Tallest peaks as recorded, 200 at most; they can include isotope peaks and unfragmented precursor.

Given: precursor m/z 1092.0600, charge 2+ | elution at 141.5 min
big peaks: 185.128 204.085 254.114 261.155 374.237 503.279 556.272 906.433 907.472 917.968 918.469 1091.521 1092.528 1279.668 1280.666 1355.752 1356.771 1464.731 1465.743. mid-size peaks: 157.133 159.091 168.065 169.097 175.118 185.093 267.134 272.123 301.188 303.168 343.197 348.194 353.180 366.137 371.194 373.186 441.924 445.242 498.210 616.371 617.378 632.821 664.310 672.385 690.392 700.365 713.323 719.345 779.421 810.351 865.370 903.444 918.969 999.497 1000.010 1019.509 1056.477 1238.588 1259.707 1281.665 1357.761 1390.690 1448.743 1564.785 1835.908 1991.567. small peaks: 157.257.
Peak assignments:
y2 +NK: 261.155
y3 +I: 374.237
y4 +E: 503.279
y5 +L: 616.371
y6 +Y: 779.421
y8 +GA: 907.472
y11 +PFQ: 1279.668
y13 +GQ: 1464.731
y17^2: 917.968
y18^2 +Y: 999.497
b2 +AL: 185.128
b3 +Y: 348.194
b4 +P: 445.242
b9: 903.444
y12-17: 1390.690
b7-18: 700.365
a2: 157.133
internal PS: 185.093
internal PSS-18: 254.114
internal PSS: 272.123
internal QPF: 373.186
internal PSSVGQ: 556.272
internal PFQGAY: 664.310
y5 M+1: 617.378
y17^2 M+1: 918.469
y17^2 M+2: 918.969
y11 M+1: 1280.666
y11 M+2: 1281.665
y13 M+1: 1465.743
Candidate sequences:
1. ALYPSSVGQPFQGAYLEINK at M+1, probability 90%
Monoisotopic mass: 2181.1106 Da
Explained intensity: 59%
Bonds covered: 11 of 19
From protein: Unconventional myosin-Ib (MYO1B, O43795)
Observed mass: 2182.105 Da (M+1 peak)

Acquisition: Taxon: Homo sapiens. Conditions of this sample: material: cultured cells; medium: RPMI 1640 with 10% fetal calf serum. Protease used: trypsin. MS/MS fragmentation: HCD.